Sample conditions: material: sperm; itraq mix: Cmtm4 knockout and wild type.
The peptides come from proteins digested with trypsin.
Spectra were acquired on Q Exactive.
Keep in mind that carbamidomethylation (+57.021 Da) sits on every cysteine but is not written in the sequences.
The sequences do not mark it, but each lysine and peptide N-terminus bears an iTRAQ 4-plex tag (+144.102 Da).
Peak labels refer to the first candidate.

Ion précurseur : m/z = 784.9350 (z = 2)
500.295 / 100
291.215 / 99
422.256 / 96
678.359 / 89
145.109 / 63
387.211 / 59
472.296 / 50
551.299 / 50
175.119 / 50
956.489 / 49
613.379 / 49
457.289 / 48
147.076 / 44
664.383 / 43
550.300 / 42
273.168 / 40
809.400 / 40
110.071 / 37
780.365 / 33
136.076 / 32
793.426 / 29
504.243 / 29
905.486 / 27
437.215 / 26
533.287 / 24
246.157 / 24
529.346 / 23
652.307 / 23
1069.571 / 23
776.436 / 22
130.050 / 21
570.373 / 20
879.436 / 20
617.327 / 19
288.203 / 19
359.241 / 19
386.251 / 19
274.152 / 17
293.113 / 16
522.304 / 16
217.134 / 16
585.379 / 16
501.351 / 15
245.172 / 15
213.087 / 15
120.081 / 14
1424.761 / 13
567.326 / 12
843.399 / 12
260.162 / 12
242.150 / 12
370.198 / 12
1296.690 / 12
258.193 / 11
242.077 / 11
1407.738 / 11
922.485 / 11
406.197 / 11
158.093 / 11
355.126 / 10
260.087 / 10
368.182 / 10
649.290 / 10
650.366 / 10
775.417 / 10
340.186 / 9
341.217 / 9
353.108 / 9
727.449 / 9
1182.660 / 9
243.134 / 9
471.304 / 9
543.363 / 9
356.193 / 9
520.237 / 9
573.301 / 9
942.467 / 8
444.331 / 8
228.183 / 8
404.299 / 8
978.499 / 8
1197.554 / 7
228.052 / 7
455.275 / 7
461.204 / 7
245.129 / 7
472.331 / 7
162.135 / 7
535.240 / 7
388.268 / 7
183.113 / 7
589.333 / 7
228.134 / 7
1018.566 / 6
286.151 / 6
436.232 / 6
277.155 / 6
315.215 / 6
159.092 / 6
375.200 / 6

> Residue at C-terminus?
Lysine (K).

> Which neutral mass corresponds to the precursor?
Mass (neutral) 1567.855 Da, computed as (m/z − 1.00728) × 2.

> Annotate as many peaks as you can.
291.215,y1 +K
422.256,y2 +M
551.299,y3 +E
664.383,y4 +I
793.426,y5 +E
956.489,y6 +Y
1069.571,y7 +L
1182.660,y8 +L
1296.690,y9 +N
273.168,b1 +Q
387.211,b2 +N
500.295,b3 +L
613.379,b4 +L
776.436,b5 +Y
905.486,b6 +E
1018.566,b7 +I
533.287,y3-H2O
775.417,y5-H2O
245.172,a1
472.296,a3
341.217,internal NLL
406.197,internal LYE
535.240,internal YEIE
136.076,Imm-Y
145.109,tag ion

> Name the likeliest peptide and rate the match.
1. QNLLYEIEMK 0.99

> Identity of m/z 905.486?
The peak at m/z 905.486 belongs to b6, i.e. the first 6 residues (QNLLYE), charge 1+.